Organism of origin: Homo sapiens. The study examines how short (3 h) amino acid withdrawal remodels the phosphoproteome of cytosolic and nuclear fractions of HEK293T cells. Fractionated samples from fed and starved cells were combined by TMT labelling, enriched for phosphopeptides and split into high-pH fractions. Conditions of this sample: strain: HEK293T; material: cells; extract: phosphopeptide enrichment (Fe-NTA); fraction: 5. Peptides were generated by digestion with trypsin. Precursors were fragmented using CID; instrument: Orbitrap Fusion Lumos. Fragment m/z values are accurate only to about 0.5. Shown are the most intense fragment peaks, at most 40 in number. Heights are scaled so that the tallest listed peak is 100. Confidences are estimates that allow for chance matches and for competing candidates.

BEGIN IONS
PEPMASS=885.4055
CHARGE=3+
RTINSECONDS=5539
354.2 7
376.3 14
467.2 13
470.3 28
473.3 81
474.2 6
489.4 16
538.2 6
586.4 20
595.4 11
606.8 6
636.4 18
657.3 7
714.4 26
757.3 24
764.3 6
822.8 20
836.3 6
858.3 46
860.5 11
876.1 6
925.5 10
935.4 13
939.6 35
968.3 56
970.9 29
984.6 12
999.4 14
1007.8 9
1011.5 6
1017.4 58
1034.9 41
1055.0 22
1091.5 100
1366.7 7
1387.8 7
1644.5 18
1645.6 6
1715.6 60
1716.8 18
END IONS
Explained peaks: 376.3 [y1], 470.3 [y8^2], 473.3 [y2], 474.2 [y2 13C], 586.4 [y3], 657.3 [y4], 714.4 [y5], 757.3 [b10^2], 822.8 [b11^2], 858.3 [b12^2], 935.4 [b14^2], 939.6 [y8], 970.9 [b15^2], 999.4 [b16^2], 1034.9 [b17^2], 1091.5 [b18^2], 1366.7 [b9], 1644.5 [b11], 1645.6 [b11 13C], 1715.6 [b12], 1716.8 [b12 13C]
Assignment: [+229.1629]-DNDSESDY[+79.9663]MFMAPGAGAIPK[+229.1629]
Assignment confidence: 50%
Lower-ranked matches: [+229.1629]-DNDS[+79.9663]ESDYMFMAPGAGAIPK[+229.1629] 20%; [+229.1629]-DNDSES[+79.9663]DYMFMAPGAGAIPK[+229.1629] 20%
The peaks do not settle the modification site.
Measured neutral mass: 2653.195 Da